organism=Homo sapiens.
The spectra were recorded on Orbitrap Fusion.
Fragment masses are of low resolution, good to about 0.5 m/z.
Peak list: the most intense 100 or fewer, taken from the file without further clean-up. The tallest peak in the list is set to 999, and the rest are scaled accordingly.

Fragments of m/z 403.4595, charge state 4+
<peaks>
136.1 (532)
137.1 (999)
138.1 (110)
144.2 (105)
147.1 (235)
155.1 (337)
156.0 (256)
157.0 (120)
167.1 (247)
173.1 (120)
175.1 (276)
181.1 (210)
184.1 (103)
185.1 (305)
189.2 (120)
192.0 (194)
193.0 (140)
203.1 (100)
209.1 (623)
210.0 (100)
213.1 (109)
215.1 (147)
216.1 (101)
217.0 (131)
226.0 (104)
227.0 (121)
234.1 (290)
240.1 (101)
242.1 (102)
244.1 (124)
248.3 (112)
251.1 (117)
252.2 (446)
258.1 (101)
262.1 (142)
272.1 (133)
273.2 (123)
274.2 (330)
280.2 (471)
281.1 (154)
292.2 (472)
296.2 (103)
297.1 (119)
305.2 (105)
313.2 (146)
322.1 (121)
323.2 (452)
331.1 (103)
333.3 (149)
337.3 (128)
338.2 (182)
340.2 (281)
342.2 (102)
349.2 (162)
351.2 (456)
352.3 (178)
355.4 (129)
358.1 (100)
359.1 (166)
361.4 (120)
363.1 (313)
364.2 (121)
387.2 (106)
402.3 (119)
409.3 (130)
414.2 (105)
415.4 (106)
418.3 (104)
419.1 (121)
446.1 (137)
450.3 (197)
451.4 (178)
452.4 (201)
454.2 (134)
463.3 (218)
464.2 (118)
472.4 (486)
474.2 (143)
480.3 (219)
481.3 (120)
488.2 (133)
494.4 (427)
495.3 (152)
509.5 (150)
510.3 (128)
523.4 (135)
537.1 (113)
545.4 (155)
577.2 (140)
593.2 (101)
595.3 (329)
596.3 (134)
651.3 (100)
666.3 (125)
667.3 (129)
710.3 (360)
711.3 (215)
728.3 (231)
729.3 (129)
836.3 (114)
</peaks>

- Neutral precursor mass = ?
  Taking the proton mass 1.00728 off the m/z and then multiplying by 4 gives 1609.809 Da.

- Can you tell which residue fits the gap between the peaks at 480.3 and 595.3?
  Gap 115.0: aspartate (D), residue mass 115.0.

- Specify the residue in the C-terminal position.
  K = lysine.

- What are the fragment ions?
  - y1, 155.1
- y2, 292.2
- y3, 363.1
- y5, 593.2
- y12^2, 666.3
- b2, 280.2
- b3, 351.2
- b4, 480.3
- b5, 595.3
- b6, 710.3
- y1-18, 137.1
- y2-18, 274.2
- b4-17, 463.3
- a2, 252.2
- a3, 323.2
- b5 13C, 596.3
- b6 13C, 711.3

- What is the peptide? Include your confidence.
  R(+10.01)LAEDDK(+8.01)DGVMAHK(+8.01) (confident)

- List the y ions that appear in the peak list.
  y1, y2, y3, y5 and y12.

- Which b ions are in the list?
  b2, b3, b4, b5 and b6.

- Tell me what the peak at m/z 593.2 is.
  m/z 593.2: y5, the last 5 residues (VMAHK), charge 1+.